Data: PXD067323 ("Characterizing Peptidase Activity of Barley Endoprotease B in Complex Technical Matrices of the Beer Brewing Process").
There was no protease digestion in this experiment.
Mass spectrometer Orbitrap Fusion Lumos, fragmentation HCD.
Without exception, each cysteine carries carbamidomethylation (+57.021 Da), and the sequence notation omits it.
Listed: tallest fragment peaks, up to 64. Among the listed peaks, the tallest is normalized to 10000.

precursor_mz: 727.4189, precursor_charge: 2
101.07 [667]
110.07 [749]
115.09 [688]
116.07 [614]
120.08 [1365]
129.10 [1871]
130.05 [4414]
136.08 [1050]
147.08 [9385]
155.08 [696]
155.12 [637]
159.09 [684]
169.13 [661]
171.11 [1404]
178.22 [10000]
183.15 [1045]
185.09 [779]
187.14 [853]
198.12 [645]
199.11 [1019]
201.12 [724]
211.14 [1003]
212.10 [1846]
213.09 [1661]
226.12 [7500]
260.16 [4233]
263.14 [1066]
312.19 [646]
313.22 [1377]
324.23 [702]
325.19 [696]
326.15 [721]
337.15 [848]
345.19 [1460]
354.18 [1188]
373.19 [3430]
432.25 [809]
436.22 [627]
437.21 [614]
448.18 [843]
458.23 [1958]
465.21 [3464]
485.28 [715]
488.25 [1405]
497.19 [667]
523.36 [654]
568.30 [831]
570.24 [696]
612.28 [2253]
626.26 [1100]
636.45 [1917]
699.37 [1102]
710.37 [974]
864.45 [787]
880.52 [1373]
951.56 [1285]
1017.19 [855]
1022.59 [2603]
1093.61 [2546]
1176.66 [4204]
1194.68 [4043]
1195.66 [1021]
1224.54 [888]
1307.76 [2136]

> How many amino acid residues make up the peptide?
Residues: 14.

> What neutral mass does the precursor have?
The expression (m/z − 1.00728) × 2 evaluates to 1452.823 Da.

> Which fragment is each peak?
101.07 [Imm-Q] | 130.05 [y1-NH3] | 147.08 [y1] | 260.16 [y2] | 313.22 [b3] | 324.23 [int(PIL)] | 432.25 [y4] | 485.28 [y5-H2O] | 523.36 [b5] | 568.30 [int(PILDE)] | 636.45 [b6] | 880.52 [b8] | 951.56 [b9] | 1022.59 [b10] | 1093.61 [b11] | 1176.66 [b12-H2O] | 1194.68 [b12] | 1307.76 [b13]

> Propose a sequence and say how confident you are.
- KLAPILDEAAATLQ 0.99

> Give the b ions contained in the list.
b3, b5, b6, b8, b9, b10, b11, b12 and b13.

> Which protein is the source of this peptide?
Protein disulfide-isomerase (LOC123447910, A0A8I7BBR7, Hordeum vulgare), residues 460 to 473 (not unique: other genes encoding it, 1).

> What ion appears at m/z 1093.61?
It is b11 at m/z 1093.61: the first 11 residues (KLAPILDEAAA), charge 1+.